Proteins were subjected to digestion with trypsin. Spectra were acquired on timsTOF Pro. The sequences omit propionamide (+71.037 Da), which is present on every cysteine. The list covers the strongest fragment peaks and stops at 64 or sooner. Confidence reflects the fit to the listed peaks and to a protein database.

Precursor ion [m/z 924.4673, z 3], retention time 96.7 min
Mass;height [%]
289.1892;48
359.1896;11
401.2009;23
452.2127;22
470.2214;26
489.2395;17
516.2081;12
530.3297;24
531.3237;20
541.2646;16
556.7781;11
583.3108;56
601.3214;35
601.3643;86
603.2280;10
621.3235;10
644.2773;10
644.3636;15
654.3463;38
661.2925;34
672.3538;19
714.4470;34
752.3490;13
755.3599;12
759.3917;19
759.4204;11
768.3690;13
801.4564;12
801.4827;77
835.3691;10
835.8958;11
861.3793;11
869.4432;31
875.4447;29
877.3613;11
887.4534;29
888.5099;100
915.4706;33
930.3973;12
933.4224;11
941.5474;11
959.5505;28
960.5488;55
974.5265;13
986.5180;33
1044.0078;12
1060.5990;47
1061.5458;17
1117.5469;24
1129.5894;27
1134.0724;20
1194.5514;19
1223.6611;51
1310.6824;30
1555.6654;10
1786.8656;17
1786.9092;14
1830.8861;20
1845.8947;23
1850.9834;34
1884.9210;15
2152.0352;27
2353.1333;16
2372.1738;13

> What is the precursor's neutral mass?
The expression (m/z − 1.00728) × 3 evaluates to 2770.380 Da.

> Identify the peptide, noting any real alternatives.
ASEISIASQVSGMAESYTASSIAQIAAK [firm]

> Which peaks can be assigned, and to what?
y3 +AAK	289.1892
y5 +QI	530.3297
y6 +A	601.3643
y7 +I	714.4470
y8 +S	801.4827
y9 +S	888.5099
y10 +A	959.5505
y11 +T	1060.5990
y12 +Y	1223.6611
y13 +S	1310.6824
y19	1884.9210
b4	401.2009
b6 +SI	601.3214
b7 +A	672.3538
b8 +S	759.3917
b9 +Q	887.4534
b10 +V	986.5180
y10-H2O	941.5474
y23-NH3^2	1134.0724
b5-H2O	470.2214
b6-H2O	583.3108
b7-H2O	654.3463
b9-H2O	869.4432
b24-NH3	2353.1333
a7	644.3636
internal-SIAS	359.1896

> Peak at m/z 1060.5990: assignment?
m/z 1060.5990 is assigned as y11, that is, the last 11 residues (TASSIAQIAAK), charge 1+.

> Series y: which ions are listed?
y3, y5, y6, y7, y8, y9, y10, y11, y12, y13 and y19.